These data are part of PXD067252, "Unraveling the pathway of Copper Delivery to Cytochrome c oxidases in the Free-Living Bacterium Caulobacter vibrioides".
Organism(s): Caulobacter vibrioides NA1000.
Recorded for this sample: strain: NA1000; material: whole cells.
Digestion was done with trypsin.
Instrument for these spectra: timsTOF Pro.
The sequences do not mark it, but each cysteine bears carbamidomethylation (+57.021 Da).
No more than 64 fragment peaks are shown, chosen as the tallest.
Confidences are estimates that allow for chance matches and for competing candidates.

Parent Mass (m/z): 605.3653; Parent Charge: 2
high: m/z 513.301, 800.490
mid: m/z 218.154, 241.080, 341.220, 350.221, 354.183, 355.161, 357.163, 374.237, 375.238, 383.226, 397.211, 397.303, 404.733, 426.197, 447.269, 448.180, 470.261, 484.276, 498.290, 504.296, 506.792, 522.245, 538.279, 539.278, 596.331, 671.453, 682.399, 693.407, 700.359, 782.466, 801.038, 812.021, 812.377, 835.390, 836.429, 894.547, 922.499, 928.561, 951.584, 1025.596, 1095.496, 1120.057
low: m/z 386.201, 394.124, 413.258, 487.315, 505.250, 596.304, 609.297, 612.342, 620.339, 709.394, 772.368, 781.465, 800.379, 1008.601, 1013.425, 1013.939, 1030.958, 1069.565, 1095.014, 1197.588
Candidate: AIPQEAIIGVAK (confidence 0.99)
Mods: none; Elemental formula: C55H96N14O16; Theoretical neutral mass: 1208.7129 Da; Precursor error: +2.6 ppm; Intensity explained: 46%; Backbone bonds with an ion: 7 of 11; Residues whose order the peaks leave open: A1-I2, A6-I7, G9-V10, A11-K12
Peak labels: y2 = 218.154, int(IGVA) = 341.220, int(PQE) = 355.161, y4 = 374.237, int(PQEA) = 426.197, y5 = 487.315, y10-H2O++ = 504.296, y10++ = 513.301, b5 = 539.278, y7 = 671.453, y8-H2O = 782.466, y8 = 800.490, y9 = 928.561, y10 = 1025.596